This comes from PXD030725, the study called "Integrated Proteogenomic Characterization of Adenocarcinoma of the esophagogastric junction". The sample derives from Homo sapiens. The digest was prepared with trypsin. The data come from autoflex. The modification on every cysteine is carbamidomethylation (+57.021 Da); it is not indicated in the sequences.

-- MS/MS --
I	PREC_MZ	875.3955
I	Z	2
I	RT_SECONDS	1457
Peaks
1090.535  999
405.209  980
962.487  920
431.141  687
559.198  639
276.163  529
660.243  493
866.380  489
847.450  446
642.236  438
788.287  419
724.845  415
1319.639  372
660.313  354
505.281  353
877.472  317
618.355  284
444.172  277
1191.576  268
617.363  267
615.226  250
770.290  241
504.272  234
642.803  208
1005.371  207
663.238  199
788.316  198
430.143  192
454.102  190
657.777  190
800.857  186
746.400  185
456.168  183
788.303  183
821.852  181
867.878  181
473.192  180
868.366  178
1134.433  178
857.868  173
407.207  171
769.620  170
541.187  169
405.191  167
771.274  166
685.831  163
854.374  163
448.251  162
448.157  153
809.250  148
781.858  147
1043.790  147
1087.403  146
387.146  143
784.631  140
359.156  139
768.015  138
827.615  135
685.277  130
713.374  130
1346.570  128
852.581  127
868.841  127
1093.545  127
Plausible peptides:
1. DGEEQTQDTELVETR (99%)
Modified residues: none
Error: +3.6 ppm
Bond coverage: 11 of 14
Protein: HLA class I histocompatibility antigen, alpha chain F (HLA-F, P30511)
Species: Homo sapiens
Order not shown by the fragments: D1-E3, T14-R15
What each peak is: y2 276.163; internal EQT 359.156; y3 405.209; b4 431.141; internal GEEQ 444.172; y4 504.272; b5-18 541.187; b5 559.198; y5 617.363; b6-18 642.236; b6 660.243; y11(2+) 660.313; y12(2+) 724.845; y6 746.400; b7-18 770.290; b7-17 771.274; b7 788.303; y7 847.450; prec-18(2+) 866.380; y8 962.487; y9 1090.535; y10 1191.576; y11 1319.639